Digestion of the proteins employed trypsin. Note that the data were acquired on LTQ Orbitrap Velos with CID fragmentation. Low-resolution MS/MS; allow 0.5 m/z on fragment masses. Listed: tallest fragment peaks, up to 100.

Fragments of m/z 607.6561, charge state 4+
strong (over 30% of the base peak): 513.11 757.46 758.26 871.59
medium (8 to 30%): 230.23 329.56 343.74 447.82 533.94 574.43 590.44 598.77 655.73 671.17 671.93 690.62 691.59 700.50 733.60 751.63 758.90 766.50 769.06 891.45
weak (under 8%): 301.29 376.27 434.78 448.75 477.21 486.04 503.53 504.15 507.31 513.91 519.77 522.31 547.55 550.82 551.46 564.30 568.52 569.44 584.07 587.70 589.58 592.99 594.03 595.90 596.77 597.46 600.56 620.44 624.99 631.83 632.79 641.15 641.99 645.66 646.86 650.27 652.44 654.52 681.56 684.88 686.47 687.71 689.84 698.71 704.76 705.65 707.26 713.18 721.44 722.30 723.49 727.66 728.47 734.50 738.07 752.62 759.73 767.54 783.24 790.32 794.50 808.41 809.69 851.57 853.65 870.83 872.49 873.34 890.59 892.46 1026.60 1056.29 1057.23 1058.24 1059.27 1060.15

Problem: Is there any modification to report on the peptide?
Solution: Yes. The peptide carries the following: a TMT 6/10/11-plex tag on the N-terminus, a TMT 6/10/11-plex tag on K2, a TMT 6/10/11-plex tag on K8 and a TMT 6/10/11-plex tag on K14.

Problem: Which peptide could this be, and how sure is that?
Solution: [TMT6plex]-VK[TMT6plex]PLGLLK[TMT6plex]PSSLMK[TMT6plex] - 99%

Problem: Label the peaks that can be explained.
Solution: 343.74: b2++ | 376.27: y1 | 507.31: y2 | 513.11: b8+++ | 533.94: b6++ | 574.43: b10+++ | 590.44: b7++ | 620.44: y3 | 686.47: b2 | 700.50: y13+++ | 757.46: y10-H2O++ | 766.50: y10++ or b3-NH3 | 769.06: b8++ | 794.50: y5 | 871.59: y12++ | 891.45: y6 | 892.46: y6 13C

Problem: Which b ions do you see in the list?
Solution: b2, b6, b7, b8 and b10.